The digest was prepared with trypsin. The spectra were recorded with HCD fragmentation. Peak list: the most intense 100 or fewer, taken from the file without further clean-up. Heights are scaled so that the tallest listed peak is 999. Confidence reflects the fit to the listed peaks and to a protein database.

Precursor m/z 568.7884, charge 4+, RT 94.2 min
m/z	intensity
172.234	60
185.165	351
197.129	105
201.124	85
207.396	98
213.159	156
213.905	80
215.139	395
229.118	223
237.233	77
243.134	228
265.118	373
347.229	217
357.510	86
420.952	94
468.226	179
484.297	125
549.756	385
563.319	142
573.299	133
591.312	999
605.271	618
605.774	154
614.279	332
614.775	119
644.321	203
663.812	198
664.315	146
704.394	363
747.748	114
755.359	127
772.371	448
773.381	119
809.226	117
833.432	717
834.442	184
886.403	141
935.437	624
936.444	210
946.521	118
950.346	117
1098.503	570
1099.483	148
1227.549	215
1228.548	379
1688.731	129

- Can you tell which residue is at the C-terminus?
  That is lysine (K).

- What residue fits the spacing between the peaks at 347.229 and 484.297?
  Observed difference: 137.068. Matching residue: histidine (H). Residue mass: 137.059.

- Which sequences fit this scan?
  * KFDSLLELVEYYQC[+57.0215]HSLK (confident, 99%)

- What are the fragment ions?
  185.165: internal-LV-CO, 201.124: internal-SL, 213.159: internal-LV, 215.139: internal-LE-CO, 229.118: internal-VE, 243.134: internal-LE, 347.229: y3+, 468.226: y7++, 484.297: y4+, 549.756: y8++, 563.319: a5+, 573.299: b5-H2O+, 591.312: b5+, 605.271: y9-H2O++, 605.774: y9-H2O++ M+1, 614.279: y9++, 614.775: y9++ M+1, 644.321: y5+, 663.812: y10++, 664.315: y10++ M+1, 704.394: b6+, 755.359: y6-NH3+, 772.371: y6+, 773.381: y6+ M+1, 833.432: b7+, 834.442: b7+ M+1, 886.403: b14-NH3++, 935.437: y7+, 936.444: y7+ M+1, 946.521: b8+, 1098.503: y8+, 1227.549: y9+